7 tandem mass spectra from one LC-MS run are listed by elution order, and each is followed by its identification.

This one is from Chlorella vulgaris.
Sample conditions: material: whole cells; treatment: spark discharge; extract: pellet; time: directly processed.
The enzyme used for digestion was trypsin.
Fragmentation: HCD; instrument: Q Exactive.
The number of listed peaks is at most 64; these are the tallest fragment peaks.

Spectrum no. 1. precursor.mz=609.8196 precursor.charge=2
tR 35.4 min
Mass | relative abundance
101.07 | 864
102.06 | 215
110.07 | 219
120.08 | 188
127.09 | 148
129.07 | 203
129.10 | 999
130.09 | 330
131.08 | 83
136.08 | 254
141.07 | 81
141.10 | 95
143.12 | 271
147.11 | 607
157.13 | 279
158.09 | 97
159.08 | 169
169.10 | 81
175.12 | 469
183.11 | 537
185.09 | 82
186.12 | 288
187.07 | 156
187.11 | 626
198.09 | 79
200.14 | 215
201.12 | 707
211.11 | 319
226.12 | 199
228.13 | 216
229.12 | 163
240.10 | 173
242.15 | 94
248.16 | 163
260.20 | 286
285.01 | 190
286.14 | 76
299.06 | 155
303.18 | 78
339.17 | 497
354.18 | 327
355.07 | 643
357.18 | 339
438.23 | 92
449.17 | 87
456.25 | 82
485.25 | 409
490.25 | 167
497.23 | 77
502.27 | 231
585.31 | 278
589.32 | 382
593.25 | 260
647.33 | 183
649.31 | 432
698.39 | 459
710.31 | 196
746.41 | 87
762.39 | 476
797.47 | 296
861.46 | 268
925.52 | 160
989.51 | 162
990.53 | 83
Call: EVQVIM(+15.99)QAQR selected as M+1
Confidence: 99%
Modified residues: oxidation on M6; Calculated monoisotopic mass: 1216.6234 Da; Protein match: MSP domain-containing protein (D9Q98_007044, A0A9D4TJB4); Location: 65-74; Taxon: Chlorella vulgaris
Peak labels: 101.07 -> Imm-Q | 102.06 -> a1 | 158.09 -> y1-NH3 | 175.12 -> y1 | 201.12 -> a2 | 211.11 -> b2-H2O | 229.12 -> b2 | 303.18 -> y2 | 339.17 -> b3-H2O | 357.18 -> b3 | 438.23 -> b4-H2O | 456.25 -> b4 | 485.25 -> y4-NH3 | 502.27 -> y4 | 585.31 -> y5-CH4SO | 649.31 -> y5 | 698.39 -> y6-CH4SO | 762.39 -> y6 | 861.46 -> y7 | 925.52 -> y8-CH4SO | 989.51 -> y8

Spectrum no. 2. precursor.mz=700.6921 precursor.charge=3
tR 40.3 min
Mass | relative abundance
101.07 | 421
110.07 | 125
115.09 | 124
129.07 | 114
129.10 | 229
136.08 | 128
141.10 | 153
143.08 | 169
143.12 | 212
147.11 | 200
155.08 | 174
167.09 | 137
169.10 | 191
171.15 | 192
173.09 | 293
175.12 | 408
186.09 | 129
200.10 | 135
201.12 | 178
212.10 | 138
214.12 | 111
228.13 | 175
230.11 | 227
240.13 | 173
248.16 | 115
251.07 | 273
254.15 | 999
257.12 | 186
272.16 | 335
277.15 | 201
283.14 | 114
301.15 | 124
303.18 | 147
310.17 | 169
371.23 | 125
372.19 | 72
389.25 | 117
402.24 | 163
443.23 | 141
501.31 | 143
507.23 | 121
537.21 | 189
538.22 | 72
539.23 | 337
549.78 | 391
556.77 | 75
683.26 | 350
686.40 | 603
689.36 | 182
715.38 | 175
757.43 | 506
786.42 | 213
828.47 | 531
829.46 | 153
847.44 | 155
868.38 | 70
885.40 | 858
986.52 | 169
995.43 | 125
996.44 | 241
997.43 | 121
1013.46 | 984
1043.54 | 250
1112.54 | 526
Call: AATQATQGAQQGSAAAGQVVQR selected as M+1
Confidence: 98%
Modified residues: none; Calculated monoisotopic mass: 2098.0515 Da; Protein match: Uncharacterized protein (D9Q98_004679, A0A9D4TQD7); Location: 231-252; Taxon: Chlorella vulgaris
Peak labels: 101.07 -> Imm-Q | 115.09 -> a2 | 143.08 -> b2 | 175.12 -> y1 | 200.10 -> int(AAG) | 212.10 -> int(SAA-H2O) | 214.12 -> int(AAA) | 230.11 -> int(SAA) | 257.12 -> int(QGA) | 283.14 -> int(ATQ-H2O) | 301.15 -> int(ATQ) | 303.18 -> y2 | 372.19 -> b4 | 402.24 -> y3 | 443.23 -> b5 | 501.31 -> y4 | 686.40 -> y6 | 757.43 -> y7 | 828.47 -> y8 | 986.52 -> y10

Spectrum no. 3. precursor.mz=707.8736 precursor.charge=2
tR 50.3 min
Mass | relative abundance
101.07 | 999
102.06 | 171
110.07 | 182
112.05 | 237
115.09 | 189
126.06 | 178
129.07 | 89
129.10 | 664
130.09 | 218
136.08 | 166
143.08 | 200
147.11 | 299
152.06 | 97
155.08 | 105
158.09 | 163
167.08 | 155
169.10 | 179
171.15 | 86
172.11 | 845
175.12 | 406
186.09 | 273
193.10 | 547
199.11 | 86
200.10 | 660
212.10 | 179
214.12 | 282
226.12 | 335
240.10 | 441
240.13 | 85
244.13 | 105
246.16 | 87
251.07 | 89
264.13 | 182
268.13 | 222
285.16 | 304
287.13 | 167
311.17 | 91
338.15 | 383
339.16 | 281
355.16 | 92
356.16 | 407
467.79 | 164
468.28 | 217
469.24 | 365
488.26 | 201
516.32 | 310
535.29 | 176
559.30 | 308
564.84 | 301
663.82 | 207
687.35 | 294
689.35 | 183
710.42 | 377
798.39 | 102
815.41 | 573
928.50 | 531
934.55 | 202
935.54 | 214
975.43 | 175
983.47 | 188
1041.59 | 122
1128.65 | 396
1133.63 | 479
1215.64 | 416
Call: (+57.02)-AASSLLQQANQAR
Confidence: 85%
Modified residues: carbamidomethylation on the N-terminus; Calculated monoisotopic mass: 1413.7324 Da; Mass error: +0.1 ppm; Protein match: Plastid lipid-associated protein/fibrillin conserved domain-containing protein (D9Q98_001022, A0A9D4U057); Location: 404-416; Taxon: Chlorella vulgaris
Peak labels: 101.07 -> a1 | 129.07 -> b1 | 158.09 -> y1-NH3 | 172.11 -> a2 | 175.12 -> y1 | 200.10 -> b2 | 246.16 -> y2 | 287.13 -> b3 | 356.16 -> b4-H2O | 469.24 -> b5-H2O | 488.26 -> y4 | 559.30 -> y5 | 687.35 -> y6 | 798.39 -> y7-NH3 | 815.41 -> y7 | 928.50 -> y8 | 1041.59 -> y9 | 1215.64 -> y11

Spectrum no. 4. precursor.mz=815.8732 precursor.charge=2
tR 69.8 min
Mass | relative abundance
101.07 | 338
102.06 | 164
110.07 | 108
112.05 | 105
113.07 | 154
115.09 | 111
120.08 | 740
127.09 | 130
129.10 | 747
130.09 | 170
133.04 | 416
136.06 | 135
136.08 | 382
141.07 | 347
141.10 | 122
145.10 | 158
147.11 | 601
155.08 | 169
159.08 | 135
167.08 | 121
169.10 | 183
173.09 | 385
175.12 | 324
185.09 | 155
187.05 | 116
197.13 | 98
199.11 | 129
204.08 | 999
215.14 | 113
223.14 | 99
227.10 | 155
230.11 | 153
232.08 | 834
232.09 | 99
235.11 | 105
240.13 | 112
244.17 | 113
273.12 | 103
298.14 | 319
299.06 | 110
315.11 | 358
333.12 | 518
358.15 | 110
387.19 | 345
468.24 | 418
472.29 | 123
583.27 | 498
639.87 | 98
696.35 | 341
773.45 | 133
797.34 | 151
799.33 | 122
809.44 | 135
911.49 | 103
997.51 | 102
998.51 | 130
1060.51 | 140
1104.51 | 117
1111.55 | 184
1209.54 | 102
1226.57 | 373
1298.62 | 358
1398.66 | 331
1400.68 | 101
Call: C(+57.02)ATADNSTIIDSSFK selected as M+1
Confidence: 99%
Modified residues: carbamidomethylation on C1; Calculated monoisotopic mass: 1628.7352 Da; Protein match: Limiting CO2-inducible protein B/C beta carbonyic anhydrase domain-containing protein (D9Q98_008922, A0A9D4YT60); Location: 461-475; Taxon: Chlorella vulgaris
Peak labels: 120.08 -> Imm-F | 129.10 -> y1-H2O | 130.09 -> y1-NH3 | 133.04 -> a1 | 145.10 -> int(AT-CO) | 147.11 -> y1 | 155.08 -> int(AT-H2O) | 173.09 -> int(AT) | 197.13 -> int(TI-H2O) | 204.08 -> a2 | 215.14 -> int(TI) | 232.08 -> b2 | 235.11 -> int(SF) | 315.11 -> b3-H2O | 333.12 -> b3 | 468.24 -> y4 | 583.27 -> y5 | 696.35 -> y6 | 809.44 -> y7 | 997.51 -> y9 | 998.51 -> y9 13C | 1111.55 -> y10 | 1209.54 -> y11-NH3 | 1226.57 -> y11 | 1398.66 -> y13

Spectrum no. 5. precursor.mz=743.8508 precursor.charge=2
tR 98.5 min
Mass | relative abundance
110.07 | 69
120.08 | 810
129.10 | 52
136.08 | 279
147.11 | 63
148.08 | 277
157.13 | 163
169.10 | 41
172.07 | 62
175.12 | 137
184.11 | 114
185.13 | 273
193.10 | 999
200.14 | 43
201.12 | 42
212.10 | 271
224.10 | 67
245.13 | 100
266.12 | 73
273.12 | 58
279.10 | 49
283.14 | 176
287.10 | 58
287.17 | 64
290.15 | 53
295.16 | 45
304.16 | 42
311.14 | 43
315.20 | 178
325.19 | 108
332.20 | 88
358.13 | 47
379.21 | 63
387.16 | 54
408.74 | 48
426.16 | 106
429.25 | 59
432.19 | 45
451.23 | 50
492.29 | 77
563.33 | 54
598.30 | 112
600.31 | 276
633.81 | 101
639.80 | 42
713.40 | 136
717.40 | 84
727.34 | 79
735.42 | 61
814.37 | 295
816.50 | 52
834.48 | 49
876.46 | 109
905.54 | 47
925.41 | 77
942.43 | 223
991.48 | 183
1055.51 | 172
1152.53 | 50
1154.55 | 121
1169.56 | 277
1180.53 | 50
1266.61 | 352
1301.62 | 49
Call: (+57.02)-YPNLQSEFFER
Confidence: 85%
Modified residues: carbamidomethylation on the N-terminus; Calculated monoisotopic mass: 1485.6888 Da; Mass error: -1.2 ppm; Protein match: Uncharacterized protein (D9Q98_005915, A0A9D4Z115); Location: 66-76; Taxon: Chlorella vulgaris
Peak labels: 120.08 -> Imm-F | 136.08 -> Imm-Y | 175.12 -> y1 | 184.11 -> int(PN-CO) | 193.10 -> a1 | 212.10 -> int(PN) | 290.15 -> a2 | 304.16 -> y2 | 325.19 -> int(PNL) | 432.19 -> b3 | 451.23 -> y3 | 598.30 -> y4 | 633.81 -> y10 2+ | 727.34 -> y5 | 814.37 -> y6 | 925.41 -> y7-NH3 | 942.43 -> y7 | 1055.51 -> y8 | 1152.53 -> y9-NH3 | 1169.56 -> y9 | 1266.61 -> y10

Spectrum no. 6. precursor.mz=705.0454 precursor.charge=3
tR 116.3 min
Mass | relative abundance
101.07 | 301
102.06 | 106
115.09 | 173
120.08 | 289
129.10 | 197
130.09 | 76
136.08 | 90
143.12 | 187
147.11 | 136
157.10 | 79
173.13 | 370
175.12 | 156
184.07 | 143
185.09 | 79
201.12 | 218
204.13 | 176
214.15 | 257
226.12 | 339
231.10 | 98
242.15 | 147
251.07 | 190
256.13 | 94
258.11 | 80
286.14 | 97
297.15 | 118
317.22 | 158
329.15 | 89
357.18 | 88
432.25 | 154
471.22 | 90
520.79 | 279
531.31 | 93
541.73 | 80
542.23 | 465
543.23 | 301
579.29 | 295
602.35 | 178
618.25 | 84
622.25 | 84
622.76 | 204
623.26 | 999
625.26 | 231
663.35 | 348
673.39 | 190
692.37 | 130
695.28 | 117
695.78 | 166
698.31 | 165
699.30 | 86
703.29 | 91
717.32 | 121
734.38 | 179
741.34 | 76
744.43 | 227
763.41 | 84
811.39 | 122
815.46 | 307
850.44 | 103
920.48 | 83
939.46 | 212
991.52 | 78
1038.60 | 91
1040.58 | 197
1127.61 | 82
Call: SLTEAQELLSPQAAAAVDLGK selected as M+1
Confidence: 99%
Modified residues: none; Calculated monoisotopic mass: 2111.1110 Da; Protein match: Armadillo-like repeats domain-containing protein (D9Q98_002794, A0A9D4TTY0); Location: 287-307; Taxon: Chlorella vulgaris
Peak labels: 101.07 -> Imm-Q | 102.06 -> Imm-E | 129.10 -> y1-H2O | 130.09 -> y1-NH3 | 147.11 -> y1 | 173.13 -> a2 | 201.12 -> b2 | 204.13 -> y2 | 242.15 -> int(AAV) | 286.14 -> int(AVD) | 297.15 -> int(PQA) | 317.22 -> y3 | 329.15 -> int(EAQ) | 357.18 -> int(AAVD) | 432.25 -> y4 | 520.79 -> y11 2+ | 531.31 -> y5 | 602.35 -> y6 | 673.39 -> y7 | 741.34 -> b7-H2O | 744.43 -> y8 | 815.46 -> y9 | 1040.58 -> y11 | 1127.61 -> y12

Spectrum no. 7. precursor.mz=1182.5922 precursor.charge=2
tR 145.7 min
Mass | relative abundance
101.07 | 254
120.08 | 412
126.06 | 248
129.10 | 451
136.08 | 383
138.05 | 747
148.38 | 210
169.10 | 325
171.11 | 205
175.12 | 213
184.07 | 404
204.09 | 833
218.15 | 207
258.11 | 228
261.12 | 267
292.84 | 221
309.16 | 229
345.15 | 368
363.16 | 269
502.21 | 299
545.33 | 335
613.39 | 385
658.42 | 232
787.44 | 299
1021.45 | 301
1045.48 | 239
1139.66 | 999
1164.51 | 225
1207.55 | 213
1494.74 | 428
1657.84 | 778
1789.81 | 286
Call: GFTGIDDPYEEPLAAELVIDAK selected as M+1
Confidence: 90%
Modified residues: none; Calculated monoisotopic mass: 2362.1580 Da; Protein match: Adenylyl-sulfate kinase (D9Q98_009626, A0A9D4TFG7); Location: 203-224; Taxon: Chlorella vulgaris
Peak labels: 120.08 -> Imm-F | 129.10 -> y1-H2O | 136.08 -> Imm-Y | 218.15 -> y2 | 345.15 -> b4-H2O | 363.16 -> b4 | 545.33 -> y5 | 658.42 -> y6 | 787.44 -> y7 | 1139.66 -> y11 | 1657.84 -> y15